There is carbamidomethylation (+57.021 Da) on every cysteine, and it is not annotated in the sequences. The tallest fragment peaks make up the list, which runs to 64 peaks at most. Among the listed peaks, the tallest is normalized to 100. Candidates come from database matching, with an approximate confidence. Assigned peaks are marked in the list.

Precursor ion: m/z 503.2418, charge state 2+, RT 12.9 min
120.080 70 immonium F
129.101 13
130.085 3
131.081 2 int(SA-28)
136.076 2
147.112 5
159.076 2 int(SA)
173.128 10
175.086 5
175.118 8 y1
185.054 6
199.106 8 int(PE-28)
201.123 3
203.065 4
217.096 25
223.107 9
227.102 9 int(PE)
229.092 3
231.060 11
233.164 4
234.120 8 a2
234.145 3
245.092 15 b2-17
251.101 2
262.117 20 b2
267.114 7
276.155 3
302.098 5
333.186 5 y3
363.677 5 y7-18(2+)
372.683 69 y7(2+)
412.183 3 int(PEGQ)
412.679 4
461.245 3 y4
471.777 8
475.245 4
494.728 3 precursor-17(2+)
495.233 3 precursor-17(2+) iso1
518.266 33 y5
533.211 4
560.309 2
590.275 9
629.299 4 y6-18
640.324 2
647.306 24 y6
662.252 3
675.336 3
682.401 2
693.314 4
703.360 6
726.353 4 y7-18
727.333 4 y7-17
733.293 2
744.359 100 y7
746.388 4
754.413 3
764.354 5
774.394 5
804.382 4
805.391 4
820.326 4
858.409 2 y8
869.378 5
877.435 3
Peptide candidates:
1) FNPEGQSAR 0.99
Matched intensity: 66%; Cleavages seen: 7 of 8; Taxon: Caenorhabditis elegans; Neutral mass: 1004.469 Da

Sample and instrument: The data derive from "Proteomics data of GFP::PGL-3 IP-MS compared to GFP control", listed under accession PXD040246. Derived from Caenorhabditis elegans. The digestion used trypsin. Instrument = Orbitrap Exploris 480; fragmentation = HCD.